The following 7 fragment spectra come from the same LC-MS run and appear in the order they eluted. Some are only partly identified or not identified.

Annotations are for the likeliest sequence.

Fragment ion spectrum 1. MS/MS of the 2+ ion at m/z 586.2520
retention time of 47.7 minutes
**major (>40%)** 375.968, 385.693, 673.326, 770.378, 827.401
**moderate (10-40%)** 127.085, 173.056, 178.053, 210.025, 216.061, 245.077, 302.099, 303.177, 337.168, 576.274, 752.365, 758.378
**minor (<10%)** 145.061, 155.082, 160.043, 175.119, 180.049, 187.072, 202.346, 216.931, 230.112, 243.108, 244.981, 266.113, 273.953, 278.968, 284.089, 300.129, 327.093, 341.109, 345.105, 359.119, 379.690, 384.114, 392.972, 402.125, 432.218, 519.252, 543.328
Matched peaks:
* 673.326 = y7
* 385.693 = y8++
* 827.401 = y9
* 770.378 = y8
* 576.274 = y6
* 337.168 = y7++
* 216.061 = b2
* 302.099 = int DEG
* 303.177 = y3
* 245.077 = int DE
* 127.085 = int GP-CO
* 752.365 = y8-H2O
* 345.105 = b3
* 284.089 = int DEG-H2O
* 175.119 = y1
* 187.072 = int EG
* 519.252 = y5
* 155.082 = int GP
* 432.218 = y4
* 145.061 = int GS
* 402.125 = b4
* 384.114 = b4-H2O
* 327.093 = b3-H2O
Top candidate: [+43.0058]-GDEGPPGSEGAR, 0.75

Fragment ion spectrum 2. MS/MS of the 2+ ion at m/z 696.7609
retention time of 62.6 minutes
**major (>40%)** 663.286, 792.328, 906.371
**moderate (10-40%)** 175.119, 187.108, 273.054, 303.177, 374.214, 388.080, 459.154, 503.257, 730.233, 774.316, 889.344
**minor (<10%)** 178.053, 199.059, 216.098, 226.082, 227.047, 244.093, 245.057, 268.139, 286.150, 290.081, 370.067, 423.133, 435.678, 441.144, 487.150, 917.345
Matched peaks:
* 906.371 = y7
* 663.286 = y5
* 792.328 = y6
* 388.080 = b3
* 889.344 = y7-NH3
* 374.214 = y3
* 273.054 = b2
* 175.119 = y1
* 459.154 = a4
* 503.257 = y4
* 730.233 = b6
* 774.316 = y6-H2O
* 303.177 = y2
* 487.150 = b4
* 244.093 = int NE
* 226.082 = int NE-H2O
* 370.067 = b3-H2O
* 286.150 = y2-NH3
* 216.098 = int NE-CO
* 245.057 = a2
* 290.081 = int EC[+57.0215]
Top candidate: C[+39.9949]EDVNEC[+57.0215]EAQR, 0.75

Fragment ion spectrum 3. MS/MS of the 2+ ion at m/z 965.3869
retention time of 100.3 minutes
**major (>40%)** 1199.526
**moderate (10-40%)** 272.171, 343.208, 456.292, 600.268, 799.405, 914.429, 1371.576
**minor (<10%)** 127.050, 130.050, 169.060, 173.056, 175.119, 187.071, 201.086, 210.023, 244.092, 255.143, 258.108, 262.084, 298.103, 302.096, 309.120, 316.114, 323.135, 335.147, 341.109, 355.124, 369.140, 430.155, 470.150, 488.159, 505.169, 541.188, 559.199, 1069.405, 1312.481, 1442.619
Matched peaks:
* 1199.526 = y11
* 1371.576 = y13
* 343.208 = y3
* 456.292 = y4
* 272.171 = y2
* 799.405 = y7
* 914.429 = y8
* 600.268 = y11++
* 1442.619 = y14
* 298.103 = int EGE-H2O
* 187.071 = int EG
* 244.092 = int AGD
* 175.119 = y1
* 470.150 = b5-H2O
* 173.056 = b2
* 559.199 = b6
* 302.096 = b3
* 258.108 = int GEA
* 541.188 = b6-H2O
* 341.109 = b4-H2O
* 488.159 = b5
* 169.060 = int EG-H2O
* 201.086 = int EA
* 255.143 = y2-NH3
* 316.114 = int EGE
Top candidate: GDEGEAGDP[+15.9949]GDDNNDIAPR, 0.70

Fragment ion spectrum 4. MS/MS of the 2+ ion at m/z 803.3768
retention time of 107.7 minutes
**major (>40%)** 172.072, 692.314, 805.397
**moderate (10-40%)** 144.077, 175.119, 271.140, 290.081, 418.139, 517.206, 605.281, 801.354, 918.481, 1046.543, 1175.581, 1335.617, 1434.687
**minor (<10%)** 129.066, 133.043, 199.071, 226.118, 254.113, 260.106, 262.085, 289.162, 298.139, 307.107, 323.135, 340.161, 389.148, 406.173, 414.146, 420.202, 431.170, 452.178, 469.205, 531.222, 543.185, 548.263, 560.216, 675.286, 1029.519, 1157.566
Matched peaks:
* 692.314 = y6
* 805.397 = y7
* 172.072 = b1
* 605.281 = y5
* 918.481 = y8
* 271.140 = b2
* 418.139 = int C[+57.0215]EQ
* 1335.617 = y11
* 1046.543 = y9
* 1175.581 = y10
* 1434.687 = y12
* 517.206 = int VC[+57.0215]EQ
* 144.077 = a1
* 801.354 = b6
* 290.081 = int C[+57.0215]E
* 175.119 = y1
* 260.106 = int VC[+57.0215]
* 420.202 = y3
* 431.170 = b3
* 389.148 = int VC[+57.0215]E
* 675.286 = y6-NH3
* 289.162 = y2
* 531.222 = int C[+57.0215]EQL
* 414.146 = b3-NH3
* 1029.519 = y9-NH3
* 548.263 = y4
* 560.216 = b4
* 543.185 = b4-NH3
* 133.043 = imm(C(cam))
* 254.113 = b2-NH3
* 1157.566 = y10-H2O
* 262.085 = int C[+57.0215]E-CO
Top candidate: [+43.0058]-QVC[+57.0215]EQLISGQMNR, 0.85
Modifications: carbamylation on the N-terminus and carbamidomethylation on C3
Calculated monoisotopic mass: 1604.7399 Da
Bond coverage: 12 of 12
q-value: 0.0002
Protein match: Collagen alpha-1(XII) chain (COL12A1, Q99715)
Protein positions: 2910-2922

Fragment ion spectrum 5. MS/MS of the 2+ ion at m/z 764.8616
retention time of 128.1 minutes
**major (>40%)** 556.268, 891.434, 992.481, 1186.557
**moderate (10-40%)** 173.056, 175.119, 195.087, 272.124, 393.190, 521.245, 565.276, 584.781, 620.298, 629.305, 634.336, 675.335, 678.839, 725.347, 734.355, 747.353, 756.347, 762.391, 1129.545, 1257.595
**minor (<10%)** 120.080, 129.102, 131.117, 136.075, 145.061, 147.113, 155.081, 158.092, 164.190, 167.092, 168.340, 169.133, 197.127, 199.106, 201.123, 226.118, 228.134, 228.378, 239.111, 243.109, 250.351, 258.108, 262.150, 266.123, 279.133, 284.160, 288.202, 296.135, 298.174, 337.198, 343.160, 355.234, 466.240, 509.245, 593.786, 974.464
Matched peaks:
* 992.481 = y8
* 556.268 = y9-H2O++
* 1186.557 = y10
* 891.434 = y7
* 173.056 = b1
* 272.124 = b2
* 629.305 = y11++
* 762.391 = y6
* 1257.595 = y11
* 620.298 = y11-H2O++
* 565.276 = y9++
* 175.119 = y1
* 1129.545 = y9
* 521.245 = y4
* 756.347 = parent-NH3++
* 634.336 = y5
* 678.839 = y12++
* 584.781 = y10-H2O++
* 195.087 = int GH
* 393.190 = y3
* 974.464 = y8-H2O
* 593.786 = y10++
* 343.160 = b3
* 262.150 = y2
* 239.111 = int HT
* 296.135 = int GHT
* 167.092 = int GH-CO
* 266.123 = int AGH
* 228.134 = int VAG
* 145.061 = a1
* 158.092 = y1-NH3
* 258.108 = int EQ
Top candidate: [+43.0058]-EVAGHTEQLQMSR, 0.90
Modifications: carbamylation on the N-terminus
Calculated monoisotopic mass: 1527.7100 Da
Bond coverage: 12 of 12
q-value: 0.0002
Protein match: Keratin, type I cytoskeletal 19 (KRT19, P08727)
Protein positions: 281-293

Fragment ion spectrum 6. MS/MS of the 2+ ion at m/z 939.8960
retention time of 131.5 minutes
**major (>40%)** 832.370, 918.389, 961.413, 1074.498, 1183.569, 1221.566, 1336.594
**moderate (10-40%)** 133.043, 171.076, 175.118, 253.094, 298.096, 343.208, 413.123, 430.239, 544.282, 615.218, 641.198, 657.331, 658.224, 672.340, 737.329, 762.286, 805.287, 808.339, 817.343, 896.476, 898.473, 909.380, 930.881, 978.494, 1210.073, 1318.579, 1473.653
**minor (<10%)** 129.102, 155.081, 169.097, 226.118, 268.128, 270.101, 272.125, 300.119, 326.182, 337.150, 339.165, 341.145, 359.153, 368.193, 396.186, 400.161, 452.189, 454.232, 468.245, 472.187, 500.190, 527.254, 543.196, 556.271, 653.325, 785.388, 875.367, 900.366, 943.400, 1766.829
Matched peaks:
* 1336.594 = y11
* 1221.566 = y10
* 961.413 = y8
* 1074.498 = y9
* 832.370 = y7
* 737.329 = y12++
* 1473.653 = y12
* 343.208 = y3
* 658.224 = b5
* 930.881 = parent-H2O++
* 817.343 = y13++
* 175.118 = y1
* 253.094 = int HD
* 430.239 = y4
* 805.287 = b6
* 298.096 = int C[+57.0215]H
* 544.282 = y5
* 413.123 = int C[+57.0215]HD
* 133.043 = imm(C(cam))
* 1318.579 = y11-H2O
* 672.340 = y6
* 808.339 = y13-H2O++
* 326.182 = y3-NH3
* 943.400 = y8-H2O
* 900.366 = b7-H2O
* 270.101 = int C[+57.0215]H-CO
* 400.161 = int HDF
* 527.254 = y5-NH3
* 543.196 = b4
* 169.097 = int PA
Top candidate: [+43.0058]-TTC[+57.0215]HDFLEC[+57.0215]QNSPAR, 0.85
Modifications: carbamylation on the N-terminus, carbamidomethylation on C3 and carbamidomethylation on C9
Calculated monoisotopic mass: 1877.7785 Da
Bond coverage: 12 of 14
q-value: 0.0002
Protein match: Fibulin-2 (FBLN2, P98095)
Protein positions: 1071-1085

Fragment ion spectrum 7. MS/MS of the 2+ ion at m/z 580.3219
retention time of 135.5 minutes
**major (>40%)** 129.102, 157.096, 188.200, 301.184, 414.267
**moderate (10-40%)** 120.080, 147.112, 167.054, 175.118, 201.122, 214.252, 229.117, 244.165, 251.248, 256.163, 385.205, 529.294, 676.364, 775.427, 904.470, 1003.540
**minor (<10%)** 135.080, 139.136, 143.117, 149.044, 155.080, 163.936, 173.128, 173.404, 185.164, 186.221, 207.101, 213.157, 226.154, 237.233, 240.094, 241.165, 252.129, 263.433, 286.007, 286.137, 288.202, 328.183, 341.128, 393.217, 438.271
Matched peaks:
* 129.102 = a1
* 414.267 = y4
* 157.096 = b1
* 301.184 = y3
* 775.427 = y7
* 676.364 = y6
* 904.470 = y8
* 229.117 = int VE
* 256.163 = b2
* 147.112 = y1
* 1003.540 = y9
* 244.165 = y2
* 529.294 = y5
* 201.122 = int VE-CO
* 385.205 = b3
* 120.080 = imm(F)
* 286.137 = int DIG
* 226.154 = y2-H2O
* 155.080 = int GP
* 328.183 = int VEV
Top candidate: [+43.0058]-IVEVFDIGPK, 0.90
Modifications: carbamylation on the N-terminus
Calculated monoisotopic mass: 1158.6285 Da
Bond coverage: 9 of 9
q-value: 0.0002
Protein match: Collagen alpha-1(XII) chain (COL12A1, Q99715)
Protein positions: 1225-1234

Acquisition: This one is from Homo sapiens. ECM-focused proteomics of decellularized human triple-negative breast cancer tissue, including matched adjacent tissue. Proteolysis: trypsin. Instrument: Q Exactive.